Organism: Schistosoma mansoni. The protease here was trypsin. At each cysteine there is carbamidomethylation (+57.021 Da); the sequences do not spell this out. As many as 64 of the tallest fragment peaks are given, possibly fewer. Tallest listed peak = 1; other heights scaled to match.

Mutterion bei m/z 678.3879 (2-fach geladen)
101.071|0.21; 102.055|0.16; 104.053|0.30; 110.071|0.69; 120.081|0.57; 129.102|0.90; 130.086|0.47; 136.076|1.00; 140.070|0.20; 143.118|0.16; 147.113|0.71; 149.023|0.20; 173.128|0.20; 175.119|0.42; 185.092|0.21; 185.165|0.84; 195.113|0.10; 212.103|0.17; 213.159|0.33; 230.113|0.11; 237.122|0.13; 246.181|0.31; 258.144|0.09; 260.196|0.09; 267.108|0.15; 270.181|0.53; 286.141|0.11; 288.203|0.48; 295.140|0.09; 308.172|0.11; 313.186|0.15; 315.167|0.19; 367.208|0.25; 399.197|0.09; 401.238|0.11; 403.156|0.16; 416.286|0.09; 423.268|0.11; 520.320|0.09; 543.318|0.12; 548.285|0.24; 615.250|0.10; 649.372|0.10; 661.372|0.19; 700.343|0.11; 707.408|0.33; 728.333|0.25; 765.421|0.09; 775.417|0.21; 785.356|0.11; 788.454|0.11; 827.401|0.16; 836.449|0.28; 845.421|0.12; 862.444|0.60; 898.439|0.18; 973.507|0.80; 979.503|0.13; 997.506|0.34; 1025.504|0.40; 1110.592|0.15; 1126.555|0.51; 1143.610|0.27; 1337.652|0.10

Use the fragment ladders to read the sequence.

Precursor (2+) at m/z 678.3879: neutral mass 1354.761 Da.

Here is the y series, read from the C-terminus and starting from water plus a proton (19.018):
y1 147.113: +128.095 = K
y2 246.181: +99.068 = V
y4 416.286: +170.105 = possibly A + V, or G + L/I
y(n) 707.408: +291.122 = possibly Q + Y
y(n) 836.449: +129.041 = E
y(n) 973.507: +137.058 = H
y(n) 1143.610: +170.103 = possibly A + V, or G + L/I
Taking the last y ion from MH+ leaves 212.16 = possibly L/I + V

The b ions, taken from the N-terminus, build up from a proton (1.007):
b2 213.159: +212.152 = possibly L/I + V
b3 270.181: +57.022 = G
b5 520.320: +250.139 = possibly H + L/I
b(n) 997.506: +477.186 = an unassigned stretch
b(n) 1110.592: +113.086 = L/I
What is left from the last b ion to MH+ less water: 227.17 = possibly K + V

Between the cleavages of b 270.181 and y 973.507, by the precursor mass: 113.09 = L/I
Between the cleavages of b 997.506 and y 416.286, by the precursor mass: 57.02 = G

Together the steps give [212.152 Da]GLHE[291.122 Da]GLVK, with each open stretch written as its mass. Read L as L or I.

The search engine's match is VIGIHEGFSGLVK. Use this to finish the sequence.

212.152 Da is VI, whose residues add up to 212.152.
291.122 Da is GFS, whose residues add up to 291.122.
Whole peptide: calculated 1354.761 Da, measured 1354.761.

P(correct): 0.99
Assignments: y1-H2O (129.102), a2 (185.165), y9 (973.507), y1 (147.113), imm. H (110.071), imm. F (120.081), b3 (270.181), y1-NH3 (130.086), b10 (997.506), b2 (213.159), y7 (707.408), y2 (246.181), y8 (836.449), y11 (1143.610), imm. E (102.055), b11 (1110.592), internal HE (267.108), b10-H2O (979.503), internal GIH (308.172), internal SGL (258.144), b5 (520.320), y4 (416.286)
Probable second peptide in the scan: QTTYSNIMELR, charge 2, m/z 678.34; its peaks: y1 (175.119), b2 (230.113), y2 (288.203), y4 (548.285), y5 (661.372), y7 (862.444), y8 (1025.504), y9 (1126.555)